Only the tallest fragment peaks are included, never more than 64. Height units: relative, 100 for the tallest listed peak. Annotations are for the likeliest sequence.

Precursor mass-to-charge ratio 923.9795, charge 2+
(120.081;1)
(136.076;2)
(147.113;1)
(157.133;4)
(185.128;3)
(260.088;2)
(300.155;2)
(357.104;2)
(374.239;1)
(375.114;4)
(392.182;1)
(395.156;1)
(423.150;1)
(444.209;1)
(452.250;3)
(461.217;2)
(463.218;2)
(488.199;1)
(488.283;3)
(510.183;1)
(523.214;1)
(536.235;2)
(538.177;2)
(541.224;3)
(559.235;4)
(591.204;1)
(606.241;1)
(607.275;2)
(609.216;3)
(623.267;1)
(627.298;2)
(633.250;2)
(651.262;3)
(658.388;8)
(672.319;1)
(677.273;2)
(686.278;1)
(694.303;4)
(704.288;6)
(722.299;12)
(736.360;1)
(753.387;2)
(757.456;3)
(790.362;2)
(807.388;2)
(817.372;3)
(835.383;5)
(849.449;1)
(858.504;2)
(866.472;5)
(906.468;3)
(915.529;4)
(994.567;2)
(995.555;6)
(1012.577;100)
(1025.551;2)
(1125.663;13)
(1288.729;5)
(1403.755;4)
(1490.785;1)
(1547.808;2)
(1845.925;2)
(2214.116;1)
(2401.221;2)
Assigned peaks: [(147.113, "y_1+ +K"), (374.239, "y_3+ +NI"), (488.283, "y_4+ +N"), (658.388, "y_6+ +GL"), (757.456, "y_7+ +V"), (858.504, "y_8+ +T"), (915.529, "y_9+ +G"), (1012.577, "y_10+ +P"), (1125.663, "y_11+ +L"), (1288.729, "y_12+ +Y"), (1403.755, "y_13+ +D"), (1490.785, "y_14+ +S"), (1547.808, "y_15+ +G"), (185.128, "b_2+ +AL"), (300.155, "b_3+ +D"), (444.209, "b_5+ +GS"), (559.235, "b_6+ +D"), (722.299, "b_7+ +Y"), (835.383, "b_8+ +L"), (994.567, "y_10-H2O+"), (995.555, "y_10-NH3+"), (541.224, "b_6-H2O+"), (704.288, "b_7-H2O+"), (817.372, "b_8-H2O+"), (157.133, "a_2+"), (694.303, "a_7+"), (807.388, "a_8+"), (260.088, "internal-DGS"), (375.114, "internal-DGSD"), (392.182, "internal-DYL"), (423.150, "internal-GSDY"), (136.076, "Y immonium")]
ID: ALDGSDYLPGTVGLNNIK
How sure: confident, 99%
Modifications: none; Precursor mass error: -1.5 ppm; Explained intensity: 79%; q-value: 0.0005; Protein: Uncharacterized protein LOC107814517 (LOC107814517, A0AC58T1Y6); Observed mass: 1845.944 Da; Stretches of unproven order: A1-L2, G13-L14, N16-I17

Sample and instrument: Taxon: Nicotiana benthamiana. Conditions of this sample: material: leaf nuclear fractions and isolated Cajal bodies; extract: fluorescence-activated sorted nuclei and particles, crosslink reversed; method: label-free, Orbitrap Exploris 480, top20 HCD; pooled peak list. The proteins were cleaved with trypsin. The software merged each recognised isotope cluster into one peak at charge 1.